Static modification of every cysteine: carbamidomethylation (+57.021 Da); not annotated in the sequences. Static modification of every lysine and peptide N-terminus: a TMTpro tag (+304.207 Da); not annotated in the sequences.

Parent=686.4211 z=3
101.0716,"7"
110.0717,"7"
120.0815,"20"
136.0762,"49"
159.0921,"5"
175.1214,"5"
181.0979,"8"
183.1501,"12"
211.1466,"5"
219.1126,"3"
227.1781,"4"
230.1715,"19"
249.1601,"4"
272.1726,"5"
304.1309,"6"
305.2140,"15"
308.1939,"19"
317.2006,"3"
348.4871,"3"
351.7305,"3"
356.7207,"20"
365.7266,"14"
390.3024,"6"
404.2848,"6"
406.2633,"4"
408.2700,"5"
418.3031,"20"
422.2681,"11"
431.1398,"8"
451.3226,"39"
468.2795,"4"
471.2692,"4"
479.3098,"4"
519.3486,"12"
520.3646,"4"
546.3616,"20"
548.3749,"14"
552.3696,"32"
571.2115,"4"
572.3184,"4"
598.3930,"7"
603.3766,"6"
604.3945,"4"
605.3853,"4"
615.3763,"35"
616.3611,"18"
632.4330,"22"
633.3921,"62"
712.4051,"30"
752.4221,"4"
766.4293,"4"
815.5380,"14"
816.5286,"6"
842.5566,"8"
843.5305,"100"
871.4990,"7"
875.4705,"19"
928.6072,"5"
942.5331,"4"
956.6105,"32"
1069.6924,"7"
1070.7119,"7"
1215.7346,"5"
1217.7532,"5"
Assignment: LQSPIILLYCTK, probability 99%
Elemental formula: C83[13C]14H163N17[15N]4O24S
Theoretical neutral mass: 2056.2252 Da
Precursor error: +7.9 ppm
Explained intensity: 62%
Cleavages seen: 10 of 11
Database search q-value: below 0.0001
From protein: Glutamate receptor ionotropic, NMDA 2B (Grin2b, Q01097)
Position in protein: 223-234
Order not shown by the fragments: P4-I5
Annotation:
b5	843.53
b3	633.39
immonium Y	136.08
y1	451.32
b3-H2O	615.38
y2	552.37
b6	956.61
y3	712.41
b1	418.30
b2	546.36
y4	875.47
b3-NH3	616.36
whole tag	305.21
a5	815.54
internal-PI-CO	183.15
b7	1069.69
immonium Q	101.07
a1	390.30
internal-PI	211.15
a3	605.39
internal-II	227.18

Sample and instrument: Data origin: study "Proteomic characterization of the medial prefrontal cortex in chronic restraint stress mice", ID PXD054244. Origin (species): Mus musculus. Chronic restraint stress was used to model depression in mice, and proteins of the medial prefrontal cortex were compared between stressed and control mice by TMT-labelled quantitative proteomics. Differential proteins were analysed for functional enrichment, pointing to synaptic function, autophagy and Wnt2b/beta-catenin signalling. Conditions of this sample: material: medial prefrontal cortex. Protein digestion was performed with trypsin. Acquired on Orbitrap Fusion Lumos.